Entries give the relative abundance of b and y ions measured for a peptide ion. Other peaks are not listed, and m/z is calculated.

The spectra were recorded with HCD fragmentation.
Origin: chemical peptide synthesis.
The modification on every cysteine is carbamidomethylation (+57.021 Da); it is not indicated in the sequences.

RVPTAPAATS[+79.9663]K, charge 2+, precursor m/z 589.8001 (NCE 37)
```
147.11=12 <y1+>
256.18=12 <b2+>
311.69=20 <b6++>
314.11=3 <y2+>
347.21=6 <b7++>
382.72=2 <b8++>
454.28=7 <b4+>
486.20=2 <y4+>
525.31=63 <b5+>
622.37=3 <b6+>
693.40=56 <b7+>
764.44=100 <b8+>
865.49=7 <b9+>
```

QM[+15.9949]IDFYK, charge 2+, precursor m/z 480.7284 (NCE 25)
```
147.11=38 <y1+>
276.10=8 <b2+>
310.18=38 <y2+>
343.18=3 <y5++>
416.70=10 <y6++>
457.24=50 <y3+>
504.21=2 <b4+>
572.27=83 <y4+>
651.28=2 <b5+>
685.36=100 <y5+>
814.34=2 <b6+>
832.39=9 <y6+>
```

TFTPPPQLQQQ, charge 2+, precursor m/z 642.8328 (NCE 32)
```
147.08=49 <y1+>
249.12=100 <b2+>
275.14=24 <y2+>
350.17=30 <b3+>
403.19=14 <y3+>
447.22=2 <b4+>
516.28=10 <y4+>
544.28=6 <b5+>
641.33=1 <b6+>
644.34=7 <y5+>
741.39=23 <y6+>
769.39=4 <b7+>
838.44=40 <y7+>
882.47=4 <b8+>
935.49=94 <y8+>
1010.53=3 <b9+>
1036.54=5 <y9+>
1138.59=1 <b10+>
```

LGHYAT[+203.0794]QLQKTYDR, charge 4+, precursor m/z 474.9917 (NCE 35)
```
171.11=2 <b2+>
175.12=64 <y1+>
308.17=54 <b3+>
341.68=7 <y5++>
453.21=29 <y3+>
462.25=8 <y7++>
471.24=12 <b4+>
526.28=2 <y8++>
542.27=16 <b5+>
554.26=100 <y4+>
682.35=90 <y5+>
810.41=55 <y6+>
923.49=34 <y7+>
1051.55=7 <y8+>
```

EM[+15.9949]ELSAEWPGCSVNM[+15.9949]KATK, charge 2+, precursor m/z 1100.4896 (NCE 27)
```
277.09=10 <b2+>
406.13=11 <b3+>
519.21=8 <b4+>
677.28=5 <b6+>
708.37=7 <y6+>
806.32=12 <b7+>
897.93=5 <y16++>
962.45=6 <y17++>
992.40=13 <b8+>
1111.52=11 <y10+>
1208.58=100 <y11+>
1394.66=25 <y12+>
1523.70=9 <y13+>
1594.74=6 <y14+>
1681.77=6 <y15+>
```

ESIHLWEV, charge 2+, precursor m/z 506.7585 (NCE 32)
```
118.09=100 <y1+>
247.13=9 <y2+>
467.22=36 <b4+>
580.31=53 <b5+>
766.39=33 <b6+>
895.43=25 <b7+>
```

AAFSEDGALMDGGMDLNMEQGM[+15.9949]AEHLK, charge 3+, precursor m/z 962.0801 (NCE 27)
```
143.08=18 <b2+>
147.11=9 <y1+>
260.20=10 <y2+>
290.15=35 <b3+>
377.18=22 <b4+>
397.26=22 <y3+>
506.22=9 <b5+>
526.30=13 <y4+>
595.27=6 <y10++>
597.34=21 <y5+>
621.25=17 <b6+>
652.29=10 <y11++>
678.27=10 <b7+>
708.83=5 <y12++>
744.37=4 <y6+>
749.31=22 <b8+>
766.35=13 <y13++>
801.39=29 <y7+>
831.87=7 <y14++>
860.38=10 <y15++>
862.39=16 <b9+>
888.89=48 <y16++>
929.45=21 <y8+>
946.40=71 <y17++>
1011.92=98 <y18++>
1058.49=34 <y9+>
1068.47=100 <y19++>
1103.98=19 <y20++>
1132.49=48 <y21++>
1189.53=26 <y10+>
1190.01=57 <y22++>
1222.50=6 <b13+>
1254.53=26 <y23++>
1298.05=41 <y24++>
1303.58=26 <y11+>
1371.58=7 <y25++>
1416.66=13 <y12+>
1531.69=13 <y13+>
1776.77=10 <y16+>
```

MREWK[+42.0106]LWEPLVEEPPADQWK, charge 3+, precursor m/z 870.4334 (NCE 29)
```
147.11=2 <y1+>
333.19=4 <y2+>
372.69=2 <y6++>
387.19=2 <b5++>
417.19=2 <b3+>
421.21=29 <y7++>
461.25=4 <y3+>
536.77=10 <b7++>
576.28=2 <y4+>
601.29=12 <b8++>
603.27=2 <b4+>
647.31=2 <y5+>
649.82=7 <b9++>
704.86=13 <y12++>
706.36=4 <b10++>
744.37=16 <y6+>
755.90=2 <b11++>
773.38=11 <b5+>
841.42=100 <y7+>
886.46=25 <b6+>
970.46=11 <y8+>
1072.54=21 <b7+>
1099.51=18 <y9+>
1198.57=14 <y10+>
1201.58=52 <b8+>
1311.66=2 <y11+>
1408.71=11 <y12+>
1411.72=7 <b10+>
1510.79=5 <b11+>
1768.87=2 <b13+>
```

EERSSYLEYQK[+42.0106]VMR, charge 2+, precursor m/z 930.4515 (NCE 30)
```
175.12=31 <y1+>
306.16=7 <y2+>
415.19=8 <b3+>
703.39=5 <y5+>
801.41=36 <y12++>
865.93=100 <y13++>
994.45=26 <b8+>
995.50=28 <y7+>
1108.58=15 <y8+>
1271.65=6 <y9+>
1285.57=5 <b10+>
1358.68=12 <y10+>
1445.71=18 <y11+>
1455.68=6 <b11+>
```

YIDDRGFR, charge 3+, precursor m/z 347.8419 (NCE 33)
```
175.12=23 <y1+>
268.16=51 <y4++>
322.19=6 <y2+>
325.67=100 <y5++>
379.21=31 <y3+>
383.19=43 <y6++>
439.73=43 <y7++>
```

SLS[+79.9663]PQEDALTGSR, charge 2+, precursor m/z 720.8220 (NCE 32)
```
175.12=10 <y1+>
201.12=19 <b2+>
262.15=5 <y2+>
319.17=15 <y3+>
368.12=12 <b3+>
420.22=30 <y4+>
533.30=17 <y5+>
537.26=70 <y10++>
604.34=29 <y6+>
677.31=3 <y12++>
719.37=41 <y7+>
848.41=100 <y8+>
976.47=33 <y9+>
1073.52=60 <y10+>
```

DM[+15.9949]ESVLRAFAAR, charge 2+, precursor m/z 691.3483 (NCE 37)
```
175.12=100 <y1+>
246.16=8 <y2+>
263.07=16 <b2+>
317.19=10 <y3+>
346.20=3 <y6++>
392.11=7 <b3+>
402.75=3 <y7++>
452.28=15 <y8++>
464.26=18 <y4+>
495.80=71 <y9++>
535.30=41 <y5+>
560.32=18 <y10++>
633.83=10 <y11++>
804.48=3 <y7+>
1207.58=2 <b11+>
```

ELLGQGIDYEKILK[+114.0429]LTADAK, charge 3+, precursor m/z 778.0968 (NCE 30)
```
147.11=9 <y1+>
218.15=48 <y2+>
243.13=77 <b2+>
333.18=13 <y3+>
356.22=8 <b3+>
404.21=14 <y4+>
413.24=5 <b4+>
430.75=2 <y7++>
487.29=4 <y8++>
505.26=25 <y5+>
541.30=3 <b5+>
543.83=2 <y9++>
598.32=2 <b6+>
607.88=8 <y10++>
618.35=24 <y6+>
672.40=6 <y11++>
680.36=2 <b12++>
736.90=2 <b13++>
753.93=16 <y12++>
811.44=40 <y13++>
860.48=24 <y7+>
867.99=16 <y14++>
896.50=91 <y15++>
914.51=2 <b15++>
960.53=12 <y16++>
973.57=22 <y8+>
989.04=100 <y17++>
1045.58=50 <y18++>
1086.65=12 <y9+>
1214.75=4 <y10+>
1343.79=3 <y11+>
1359.72=2 <b12+>
1472.80=3 <b13+>
1506.85=3 <y12+>
1621.88=2 <y13+>
```